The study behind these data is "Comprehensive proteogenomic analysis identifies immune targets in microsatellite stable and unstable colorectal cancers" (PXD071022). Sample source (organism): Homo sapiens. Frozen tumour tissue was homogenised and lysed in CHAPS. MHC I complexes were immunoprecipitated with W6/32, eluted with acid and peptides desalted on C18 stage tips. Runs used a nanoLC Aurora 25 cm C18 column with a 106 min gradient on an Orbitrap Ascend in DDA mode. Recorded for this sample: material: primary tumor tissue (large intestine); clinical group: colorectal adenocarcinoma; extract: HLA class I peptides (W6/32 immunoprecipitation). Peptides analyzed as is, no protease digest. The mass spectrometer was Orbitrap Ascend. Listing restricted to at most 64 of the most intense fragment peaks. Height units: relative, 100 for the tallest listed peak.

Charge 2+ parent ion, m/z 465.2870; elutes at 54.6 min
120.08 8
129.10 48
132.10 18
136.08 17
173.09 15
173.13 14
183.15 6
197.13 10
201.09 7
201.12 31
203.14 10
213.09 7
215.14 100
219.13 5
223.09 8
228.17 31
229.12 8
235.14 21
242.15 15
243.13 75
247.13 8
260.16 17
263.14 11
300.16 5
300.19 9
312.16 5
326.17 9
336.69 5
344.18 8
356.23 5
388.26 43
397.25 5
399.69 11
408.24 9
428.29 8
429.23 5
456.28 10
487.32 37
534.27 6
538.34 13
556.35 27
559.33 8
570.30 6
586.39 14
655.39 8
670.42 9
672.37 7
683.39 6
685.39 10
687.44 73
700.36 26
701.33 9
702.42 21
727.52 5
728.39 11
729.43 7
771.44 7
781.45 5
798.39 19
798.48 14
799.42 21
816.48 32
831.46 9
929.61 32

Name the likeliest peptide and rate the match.
IETVVKQL - 0.98

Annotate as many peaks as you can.
132.10 is y1, 173.13 is TV-CO internal, 201.12 is TV internal, 215.14 is a2, 228.17 is VK internal, 242.15 is y2-H2O, 243.13 is b2, 260.16 is y2, 300.19 is TVV internal, 326.17 is b3-H2O, 344.18 is b3, 356.23 is VKQ internal, 388.26 is y3, 428.29 is TVVK internal, 429.23 is ETVV internal, 456.28 is precursor-H2O^2, 487.32 is y4, 586.39 is y5, 670.42 is b6, 687.44 is y6, 781.45 is b7-NH3, 798.48 is b7, 816.48 is y7

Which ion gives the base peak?
The annotation at m/z 215.14 is a2, which stands for the first 2 residues (IE), charge 1+, minus CO.

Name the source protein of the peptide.
Exocyst complex component 6 (EXOC6, Q8TAG9), residues 786 to 793.

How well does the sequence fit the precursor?
Calculated m/z 465.2869 implies an error of +0.1 ppm.